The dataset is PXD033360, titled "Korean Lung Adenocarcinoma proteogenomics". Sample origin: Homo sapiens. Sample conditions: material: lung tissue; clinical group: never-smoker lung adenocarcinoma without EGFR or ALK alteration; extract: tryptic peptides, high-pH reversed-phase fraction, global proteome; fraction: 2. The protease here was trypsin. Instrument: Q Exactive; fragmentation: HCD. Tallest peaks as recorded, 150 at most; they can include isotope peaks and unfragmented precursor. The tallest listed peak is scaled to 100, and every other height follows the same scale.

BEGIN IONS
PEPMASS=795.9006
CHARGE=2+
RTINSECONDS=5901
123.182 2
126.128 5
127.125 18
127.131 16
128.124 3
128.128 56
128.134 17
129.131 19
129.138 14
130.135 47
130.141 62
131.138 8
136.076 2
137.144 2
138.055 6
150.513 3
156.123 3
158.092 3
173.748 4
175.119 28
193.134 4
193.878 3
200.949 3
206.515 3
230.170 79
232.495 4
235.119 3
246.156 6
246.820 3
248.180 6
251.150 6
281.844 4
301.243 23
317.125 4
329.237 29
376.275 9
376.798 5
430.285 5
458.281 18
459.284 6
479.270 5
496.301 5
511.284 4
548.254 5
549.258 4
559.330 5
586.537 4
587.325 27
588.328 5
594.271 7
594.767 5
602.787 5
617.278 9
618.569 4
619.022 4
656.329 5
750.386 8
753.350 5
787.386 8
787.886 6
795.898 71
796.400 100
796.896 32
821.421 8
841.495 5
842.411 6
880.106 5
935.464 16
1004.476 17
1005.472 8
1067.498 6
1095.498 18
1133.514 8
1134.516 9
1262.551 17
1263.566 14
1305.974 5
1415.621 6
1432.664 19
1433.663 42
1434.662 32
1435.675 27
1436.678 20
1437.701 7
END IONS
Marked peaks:
reporter ion	126.128
reporter ion	127.125
reporter ion	127.131
reporter ion	128.124
reporter ion	128.128
reporter ion	128.134
reporter ion	129.131
reporter ion	129.138
reporter ion	130.135
reporter ion	130.141
reporter ion	131.138
imm(Y)	136.076
y1-NH3	158.092
y1	175.119
intact tag	230.170
y2	246.156
HL internal	251.150
a1	301.243
b1	329.237
a2	430.285
b2	458.281
b2 M+1	459.284
y4-NH3	479.270
y4	496.301
a3	559.330
b3	587.325
b3 M+1	588.328
y5	656.329
b4	750.386
y6-NH3	753.350
precursor-NH3^2	787.386
precursor-NH3^2 M+1	787.886
precursor^2	795.898
precursor^2 M+1	796.400
precursor^2 M+2	796.896
b5	821.421
b6	935.464
y8	1004.476
y8 M+1	1005.472
a7	1067.498
b7	1095.498
y9	1133.514
y9 M+1	1134.516
y10	1262.551
Possible identities:
  (+229.16)-VEEYANC(+57.02)HLAR, very strong, 99%
Modifications: a TMT 6/10/11-plex tag on the N-terminus and carbamidomethylation on C7 | Formula: C65[13C]4H108N19[15N]O21S | Theoretical neutral mass: 1589.7823 Da | Mass error: +2.7 ppm | Explained intensity: 73% | Bonds covered: 9 of 10 | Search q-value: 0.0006 | Protein's organism: Homo sapiens | Termini: one end was not made by the enzyme